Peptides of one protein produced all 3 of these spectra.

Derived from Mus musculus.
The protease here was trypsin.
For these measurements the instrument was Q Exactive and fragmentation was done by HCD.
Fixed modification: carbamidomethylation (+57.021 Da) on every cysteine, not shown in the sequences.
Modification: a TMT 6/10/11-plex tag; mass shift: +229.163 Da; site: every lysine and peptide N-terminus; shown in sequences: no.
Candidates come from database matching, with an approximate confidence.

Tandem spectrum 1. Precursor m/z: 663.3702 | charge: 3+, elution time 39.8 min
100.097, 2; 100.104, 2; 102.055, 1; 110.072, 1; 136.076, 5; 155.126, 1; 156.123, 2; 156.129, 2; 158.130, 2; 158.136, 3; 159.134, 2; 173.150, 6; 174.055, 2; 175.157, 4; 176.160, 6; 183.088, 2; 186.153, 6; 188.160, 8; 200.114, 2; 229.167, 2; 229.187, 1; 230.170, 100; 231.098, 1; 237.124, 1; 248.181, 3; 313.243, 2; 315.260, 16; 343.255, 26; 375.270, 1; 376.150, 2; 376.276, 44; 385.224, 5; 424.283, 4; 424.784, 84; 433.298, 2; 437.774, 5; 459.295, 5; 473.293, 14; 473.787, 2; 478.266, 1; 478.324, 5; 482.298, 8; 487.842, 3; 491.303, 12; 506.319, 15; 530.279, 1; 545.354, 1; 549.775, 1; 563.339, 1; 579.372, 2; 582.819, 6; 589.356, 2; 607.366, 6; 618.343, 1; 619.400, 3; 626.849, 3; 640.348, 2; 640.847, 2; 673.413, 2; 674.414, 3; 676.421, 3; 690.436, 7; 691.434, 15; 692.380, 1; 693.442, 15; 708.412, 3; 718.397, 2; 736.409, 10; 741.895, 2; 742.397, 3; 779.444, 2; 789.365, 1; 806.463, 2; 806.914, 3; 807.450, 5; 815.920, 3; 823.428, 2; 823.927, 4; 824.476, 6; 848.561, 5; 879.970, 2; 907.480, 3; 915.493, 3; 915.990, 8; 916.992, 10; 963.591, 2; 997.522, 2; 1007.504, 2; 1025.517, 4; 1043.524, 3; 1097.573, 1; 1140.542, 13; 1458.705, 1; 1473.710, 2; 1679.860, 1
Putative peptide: LYTEAW[Dioxidation]DKDK - strong
Interpreted peaks: 102.06 = imm(E), 136.08 = imm(Y), 230.17 = cleaved tag, 231.10 = int(TE), 315.26 = a1, 343.26 = b1, 376.28 = y1, 424.78 = y3(2+), 473.29 = y2-H2O, 473.79 = y4-NH3(2+), 478.32 = a2, 482.30 = y4(2+), 491.30 = y2, 506.32 = b2, 579.37 = a3, 582.82 = y5-NH3(2+), 589.36 = b3-H2O, 607.37 = b3, 618.34 = y6-NH3(2+), 626.85 = y6(2+), 708.41 = a4, 718.40 = b4-H2O, 736.41 = b4, 741.90 = y8(2+), 806.91 = b9(2+), 807.45 = b5, 823.43 = y9(2+), 823.93 = y9(2+) 13C, 848.56 = y3, 963.59 = y4, 997.52 = a6, 1007.50 = b6-H2O, 1025.52 = b6, 1140.54 = b7

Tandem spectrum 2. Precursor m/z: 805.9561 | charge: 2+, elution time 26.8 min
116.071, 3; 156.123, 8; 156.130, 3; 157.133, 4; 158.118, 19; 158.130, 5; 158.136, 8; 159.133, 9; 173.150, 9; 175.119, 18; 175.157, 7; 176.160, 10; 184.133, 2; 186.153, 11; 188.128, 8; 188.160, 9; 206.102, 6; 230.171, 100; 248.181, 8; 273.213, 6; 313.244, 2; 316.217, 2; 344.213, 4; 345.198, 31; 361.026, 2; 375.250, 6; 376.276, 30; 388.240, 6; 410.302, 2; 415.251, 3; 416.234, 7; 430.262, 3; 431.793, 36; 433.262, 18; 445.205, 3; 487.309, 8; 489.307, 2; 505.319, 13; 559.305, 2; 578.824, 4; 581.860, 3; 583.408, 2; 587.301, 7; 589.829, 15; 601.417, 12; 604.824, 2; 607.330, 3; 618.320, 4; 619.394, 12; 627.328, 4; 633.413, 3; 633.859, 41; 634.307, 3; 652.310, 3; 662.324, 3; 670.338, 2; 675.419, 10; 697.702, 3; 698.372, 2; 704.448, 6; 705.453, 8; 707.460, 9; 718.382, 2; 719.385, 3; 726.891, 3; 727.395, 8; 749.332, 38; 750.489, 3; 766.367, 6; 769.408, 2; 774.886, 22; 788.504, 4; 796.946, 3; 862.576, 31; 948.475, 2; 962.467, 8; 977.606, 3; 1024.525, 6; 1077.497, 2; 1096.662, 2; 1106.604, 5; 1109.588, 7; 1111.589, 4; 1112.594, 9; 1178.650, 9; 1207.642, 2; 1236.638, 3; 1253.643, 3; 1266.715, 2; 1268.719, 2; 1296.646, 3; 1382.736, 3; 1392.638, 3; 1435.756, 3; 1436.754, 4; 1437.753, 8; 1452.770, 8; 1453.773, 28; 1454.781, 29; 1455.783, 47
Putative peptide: DAW[Dioxidation]DKEK - strong
Interpreted peaks: 230.17 = cleaved tag, 345.20 = b1, 376.28 = y1, 388.24 = a2, 416.23 = b2, 487.31 = y2-H2O, 489.31 = y4(2+), 505.32 = y2, 589.83 = y5-NH3(2+), 618.32 = b6(2+), 633.86 = y6(2+), 634.31 = b3, 749.33 = b4, 796.95 = precursor-H2O(2+), 862.58 = y3, 977.61 = y4, 1178.65 = y5-NH3, 1266.72 = y6

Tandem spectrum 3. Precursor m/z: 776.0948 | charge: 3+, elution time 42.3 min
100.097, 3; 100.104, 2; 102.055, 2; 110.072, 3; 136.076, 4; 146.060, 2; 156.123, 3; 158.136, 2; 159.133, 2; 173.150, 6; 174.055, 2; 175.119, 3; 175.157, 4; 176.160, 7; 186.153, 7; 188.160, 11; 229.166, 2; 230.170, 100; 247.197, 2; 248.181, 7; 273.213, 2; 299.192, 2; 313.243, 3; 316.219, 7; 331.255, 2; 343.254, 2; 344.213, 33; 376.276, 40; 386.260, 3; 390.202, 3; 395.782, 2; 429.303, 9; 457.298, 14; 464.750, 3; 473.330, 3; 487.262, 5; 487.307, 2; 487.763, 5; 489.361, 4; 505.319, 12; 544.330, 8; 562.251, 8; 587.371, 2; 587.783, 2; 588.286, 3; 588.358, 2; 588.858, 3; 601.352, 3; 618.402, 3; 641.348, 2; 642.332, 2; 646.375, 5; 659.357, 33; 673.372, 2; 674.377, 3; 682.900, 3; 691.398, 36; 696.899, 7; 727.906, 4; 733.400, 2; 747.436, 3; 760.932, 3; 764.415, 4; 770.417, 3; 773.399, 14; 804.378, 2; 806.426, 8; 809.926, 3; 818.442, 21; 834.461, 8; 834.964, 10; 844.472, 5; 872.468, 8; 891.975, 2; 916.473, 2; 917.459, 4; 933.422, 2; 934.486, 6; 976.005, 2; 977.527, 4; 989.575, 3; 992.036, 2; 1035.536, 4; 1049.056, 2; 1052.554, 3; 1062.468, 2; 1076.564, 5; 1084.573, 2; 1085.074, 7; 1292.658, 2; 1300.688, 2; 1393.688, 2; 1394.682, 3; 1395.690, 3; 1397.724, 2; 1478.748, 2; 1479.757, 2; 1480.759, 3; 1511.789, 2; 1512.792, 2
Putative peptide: NLSDNVYKQDWEK - very strong
Interpreted peaks: 102.06 = imm(E), 136.08 = imm(Y), 230.17 = cleaved tag, 316.22 = a1, 344.21 = b1, 376.28 = y1, 429.30 = a2, 457.30 = b2, 487.31 = y2-H2O, 505.32 = y2, 544.33 = b3, 601.35 = int(KQD), 641.35 = b4-H2O, 642.33 = b4-NH3, 646.38 = y6(2+), 659.36 = b4, 674.38 = y3-NH3, 691.40 = y3, 696.90 = b8(2+), 727.91 = y7(2+), 760.93 = b9(2+), 764.42 = int(YKQD), 770.42 = precursor-NH3(3+), 773.40 = b5, 806.43 = y4, 809.93 = b10-NH3(2+), 818.44 = b10(2+), 834.46 = y9(2+), 834.96 = y9(2+) 13C, 844.47 = a6, 872.47 = b6, 891.98 = y10(2+), 916.47 = y5-H2O, 917.46 = y5-NH3, 934.49 = y5, 976.01 = b12(2+), 992.04 = y12(2+), 1035.54 = b7

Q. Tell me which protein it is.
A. Nebulin (Neb, A0A571BF58).